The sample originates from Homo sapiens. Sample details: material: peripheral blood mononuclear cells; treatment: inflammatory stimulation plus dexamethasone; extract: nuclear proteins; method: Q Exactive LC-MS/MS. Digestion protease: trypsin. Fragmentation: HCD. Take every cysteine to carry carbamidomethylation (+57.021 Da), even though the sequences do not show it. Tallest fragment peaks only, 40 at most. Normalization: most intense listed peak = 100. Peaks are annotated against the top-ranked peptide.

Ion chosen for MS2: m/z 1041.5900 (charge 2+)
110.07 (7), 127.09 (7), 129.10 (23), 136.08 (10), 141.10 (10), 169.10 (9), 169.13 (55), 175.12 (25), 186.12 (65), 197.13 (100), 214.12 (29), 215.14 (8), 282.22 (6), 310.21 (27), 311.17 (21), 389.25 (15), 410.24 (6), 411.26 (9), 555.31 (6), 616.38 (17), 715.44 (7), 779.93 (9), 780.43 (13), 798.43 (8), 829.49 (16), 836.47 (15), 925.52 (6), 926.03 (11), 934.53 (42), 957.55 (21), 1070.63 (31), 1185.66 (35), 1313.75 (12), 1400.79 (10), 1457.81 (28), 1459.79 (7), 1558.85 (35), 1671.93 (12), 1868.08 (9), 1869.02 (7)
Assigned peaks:
- y1, 175.12
- y3, 389.25
- y5, 616.38
- y6, 715.44
- y7, 829.49
- y8, 957.55
- y9, 1070.63
- y10, 1185.66
- y11, 1313.75
- y12, 1400.79
- y13, 1457.81
- y14, 1558.85
- y14²⁺, 779.93
- y15, 1671.93
- y15²⁺, 836.47
- y17²⁺, 934.53
- b2, 214.12
- b3, 311.17
- b4, 410.24
- y17-H2O²⁺, 925.52
- y17-NH3²⁺, 926.03
- a2, 186.12
- int(VP-CO), 169.13
- int(VP), 197.13
- int(IT), 215.14
- int(PVI), 310.21
- int(PVIT), 411.26
- y14²⁺ isotope, 780.43
Candidate: NVPVITGSKDLQNVNITLR as its M+1 isotope (strong)
Share of listed intensity explained: 86%
Bond coverage: 15 of 18
From protein: Prohibitin 1 (PHB1, P35232)
Measured neutral mass: 2081.165 Da (M+1 peak)
Order not shown by the fragments: N1-V2, N15-I16, T17-L18